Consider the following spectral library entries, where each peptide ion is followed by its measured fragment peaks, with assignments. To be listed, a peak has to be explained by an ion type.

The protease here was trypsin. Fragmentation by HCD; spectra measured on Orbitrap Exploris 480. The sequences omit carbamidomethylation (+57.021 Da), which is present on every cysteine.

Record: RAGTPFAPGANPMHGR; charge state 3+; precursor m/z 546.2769
110.0710 [59](Imm-H) 120.0806 [100](Imm-F) 158.0923 [22](y1-NH3) 175.1188 [92](y1) 226.1196 [26](int(APG))
242.1357 [24](b5 2+) 299.1467 [15](y5 2+) 340.1612 [21](int(PGAN)) 369.1956 [16](y3) 386.2133 [42](b4)
468.7276 [36](y9 2+) 500.2355 [14](y4) 597.2899 [65](y5) 630.3340 [54](b6) 673.3770 [67](a7)
701.3715 [81](b7) 711.3362 [32](y6) 782.3798 [15](y7) 839.3914 [36](y8) 936.4441 [63](y9)
Confidence: 99%

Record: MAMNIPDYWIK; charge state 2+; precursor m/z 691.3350
129.1009 [43](y1-H2O) 130.0852 [10](y1-NH3) 136.0743 [59](Imm-Y) 147.1114 [24](y1) 159.0904 [16](Imm-W)
175.0883 [52](a2) 203.0829 [60](b2) 260.1937 [13](y2) 317.1248 [17](int(AMN)) 334.1227 [14](b3)
359.1715 [9](int(MNI)) 376.1448 [29](int(PDY)) 430.2070 [6](int(AMNI)) 446.2749 [15](y3) 448.1627 [14](b4)
561.2379 [8](b5) 562.2244 [34](int(PDYW)) 609.3357 [21](y4) 675.3034 [16](int(PDYWI)) 724.3627 [7](y5)
803.3950 [8](y6-H2O) 821.4115 [100](y6) 934.4977 [11](y7) 1048.5352 [15](y8) 1179.5817 [10](y9)
Confidence: 99%